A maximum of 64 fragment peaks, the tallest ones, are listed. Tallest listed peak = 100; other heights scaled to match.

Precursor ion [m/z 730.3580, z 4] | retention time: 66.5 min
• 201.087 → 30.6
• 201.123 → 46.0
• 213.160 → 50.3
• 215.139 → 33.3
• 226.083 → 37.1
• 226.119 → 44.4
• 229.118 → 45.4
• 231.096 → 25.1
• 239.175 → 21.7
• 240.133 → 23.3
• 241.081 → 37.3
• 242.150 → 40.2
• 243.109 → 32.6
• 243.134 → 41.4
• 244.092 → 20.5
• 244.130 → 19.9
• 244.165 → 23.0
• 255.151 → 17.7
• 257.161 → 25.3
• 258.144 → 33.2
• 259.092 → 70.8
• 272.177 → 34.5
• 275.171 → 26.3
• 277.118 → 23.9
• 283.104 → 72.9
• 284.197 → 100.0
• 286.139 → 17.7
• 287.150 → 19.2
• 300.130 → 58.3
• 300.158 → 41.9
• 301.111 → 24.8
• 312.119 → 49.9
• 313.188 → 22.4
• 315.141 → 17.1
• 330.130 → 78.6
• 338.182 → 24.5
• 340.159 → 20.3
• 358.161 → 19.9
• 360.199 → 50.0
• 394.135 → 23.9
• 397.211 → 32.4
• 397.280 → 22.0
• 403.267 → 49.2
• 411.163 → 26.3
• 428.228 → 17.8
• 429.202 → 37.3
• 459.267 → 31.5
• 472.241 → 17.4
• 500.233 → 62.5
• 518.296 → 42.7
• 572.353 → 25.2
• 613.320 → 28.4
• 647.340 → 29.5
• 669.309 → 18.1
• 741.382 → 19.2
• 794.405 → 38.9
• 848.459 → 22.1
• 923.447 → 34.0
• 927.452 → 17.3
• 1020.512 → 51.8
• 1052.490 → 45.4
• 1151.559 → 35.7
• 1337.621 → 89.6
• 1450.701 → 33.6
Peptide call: AVEEAIQWLEGNQLGEVEEFEDKQK (secure, 99%)
Error: +1.6 ppm | Intensity explained: 44% | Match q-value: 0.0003 | Precursor neutral mass: 2917.403 Da
Interpreted peaks:
y2-H2O: 257.161
y2-NH3: 258.144
y2: 275.171
internal GEV: 286.139
internal GNQ: 300.130
b3: 300.158
internal EEA-H2O: 312.119
internal AIQ: 313.188
internal EEA: 330.130
internal VEE: 358.161
y3: 403.267
internal IQW: 428.228
b4: 429.202
a5: 472.241
b5: 500.233
y4: 518.296
b6: 613.320
y5: 647.340
y11²⁺: 669.309
b7: 741.382
y6: 794.405
y7: 923.447
b8: 927.452
y8: 1052.490
y9: 1151.559
y11: 1337.621
y12: 1450.701

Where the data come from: Digestion of the proteins employed trypsin. How were the ions fragmented? By HCD.